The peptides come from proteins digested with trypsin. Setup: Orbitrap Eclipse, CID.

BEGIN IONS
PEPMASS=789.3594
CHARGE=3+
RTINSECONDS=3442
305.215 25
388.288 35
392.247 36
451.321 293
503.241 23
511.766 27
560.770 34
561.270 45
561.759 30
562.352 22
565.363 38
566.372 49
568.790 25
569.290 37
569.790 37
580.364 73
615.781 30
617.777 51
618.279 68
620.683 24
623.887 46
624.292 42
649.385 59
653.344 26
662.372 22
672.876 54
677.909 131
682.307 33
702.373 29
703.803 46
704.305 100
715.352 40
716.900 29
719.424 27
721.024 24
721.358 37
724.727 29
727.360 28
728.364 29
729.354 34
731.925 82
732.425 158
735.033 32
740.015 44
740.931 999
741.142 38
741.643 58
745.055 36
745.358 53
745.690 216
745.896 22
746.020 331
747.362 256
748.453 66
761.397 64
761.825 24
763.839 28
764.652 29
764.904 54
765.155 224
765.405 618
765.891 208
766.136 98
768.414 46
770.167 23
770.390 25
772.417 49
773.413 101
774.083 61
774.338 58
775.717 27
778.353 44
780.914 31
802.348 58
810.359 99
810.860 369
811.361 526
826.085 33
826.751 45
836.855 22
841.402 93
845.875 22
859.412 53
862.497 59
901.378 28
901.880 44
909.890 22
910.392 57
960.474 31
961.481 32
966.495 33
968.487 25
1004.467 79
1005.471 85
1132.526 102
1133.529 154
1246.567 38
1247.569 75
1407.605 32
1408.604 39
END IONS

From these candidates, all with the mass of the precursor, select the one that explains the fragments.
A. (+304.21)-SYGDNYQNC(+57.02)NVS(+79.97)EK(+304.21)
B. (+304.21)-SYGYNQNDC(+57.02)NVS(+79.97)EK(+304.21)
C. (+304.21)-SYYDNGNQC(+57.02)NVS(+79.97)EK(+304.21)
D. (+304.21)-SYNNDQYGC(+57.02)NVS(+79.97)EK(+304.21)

Pick A, (+304.21)-SYGDNYQNC(+57.02)NVS(+79.97)EK(+304.21). Counting the matched b and y ions gives 11 for A, 7 for B, 7 for C and 6 for D.

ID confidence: 0.99
Peak labels: 305.215 -> cleaved tag, 392.247 -> b1, 451.321 -> y1, 511.766 -> y6-H3PO4^2, 562.352 -> y2-H2O, 568.790 -> y7-H3PO4^2, 580.364 -> y2, 617.777 -> y7^2, 618.279 -> y7^2+i, 649.385 -> y3-H3PO4, 727.360 -> b4, 729.354 -> y3-H2O, 747.362 -> y3, 748.453 -> y4-H3PO4, 811.361 -> y10-H2O^2, 841.402 -> b5, 862.497 -> y5-H3PO4, 960.474 -> y5, 961.481 -> y5+i, 1004.467 -> b6, 1005.471 -> b6+i, 1132.526 -> b7, 1246.567 -> b8